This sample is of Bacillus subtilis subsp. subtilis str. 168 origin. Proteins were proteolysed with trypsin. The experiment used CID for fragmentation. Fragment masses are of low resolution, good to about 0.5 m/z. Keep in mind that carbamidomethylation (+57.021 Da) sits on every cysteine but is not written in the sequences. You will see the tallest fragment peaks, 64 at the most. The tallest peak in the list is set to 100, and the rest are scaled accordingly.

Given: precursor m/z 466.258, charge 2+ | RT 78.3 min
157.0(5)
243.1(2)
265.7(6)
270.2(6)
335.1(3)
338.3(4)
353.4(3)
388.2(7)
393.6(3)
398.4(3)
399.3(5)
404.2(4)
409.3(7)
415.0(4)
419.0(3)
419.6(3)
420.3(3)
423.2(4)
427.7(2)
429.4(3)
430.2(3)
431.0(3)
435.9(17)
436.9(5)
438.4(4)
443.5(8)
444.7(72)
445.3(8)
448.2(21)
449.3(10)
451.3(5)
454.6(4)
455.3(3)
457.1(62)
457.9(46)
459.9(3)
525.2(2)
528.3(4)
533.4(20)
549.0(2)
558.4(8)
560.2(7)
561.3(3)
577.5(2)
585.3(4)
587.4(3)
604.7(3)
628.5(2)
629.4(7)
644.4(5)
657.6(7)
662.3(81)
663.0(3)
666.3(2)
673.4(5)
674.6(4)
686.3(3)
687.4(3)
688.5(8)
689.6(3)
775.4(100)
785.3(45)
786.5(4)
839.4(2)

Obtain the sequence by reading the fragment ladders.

The precursor appears at m/z 466.258 with charge 2+; its neutral mass is 930.501 Da.

Series: y; read from: C-terminus; start: water plus a proton (19.018):
y? 404.2: +385.2 = an open gap
y? 533.4: +129.2 = E
y? 662.3: +128.9 = E
y? 775.4: +113.1 = L/I
Mass difference, last y ion to MH+: 156.1 = possibly R, or G + V (order not shown)

The b-ion series, read from the N-terminus, with a start of 1.007 (one proton):
b? 157.0: +156.0 = possibly R, or G + V (order not shown)
b? 270.2: +113.2 = L/I
b? 399.3: +129.1 = E
b? 528.3: +129.0 = E
b? 629.4: +101.1 = T
b? 686.3: +56.9 = G
b? 785.3: +99.0 = V
Subtracting water and the last b ion from MH+: 128.2 = K/Q

So far the sequence reads [156.0]LEETGV(K/Q), with masses in place of the unread parts. Mass does not tell L from I, so L stands for either.

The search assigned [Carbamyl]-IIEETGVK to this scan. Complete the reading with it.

156.0 Da is [Carbamyl]-I, whose residues add up to 156.090.
Calculated mass 930.502 Da; observed 930.501 Da.

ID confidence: 90%
Identified fragments: 157.0 b1, 270.2 b2, 399.3 b3, 404.2 y4, 457.1 prec-H2O++, 528.3 b4, 533.4 y5, 629.4 b5, 644.4 y6-H2O, 662.3 y6, 686.3 b6, 775.4 y7, 785.3 b7, 786.5 b7 iso1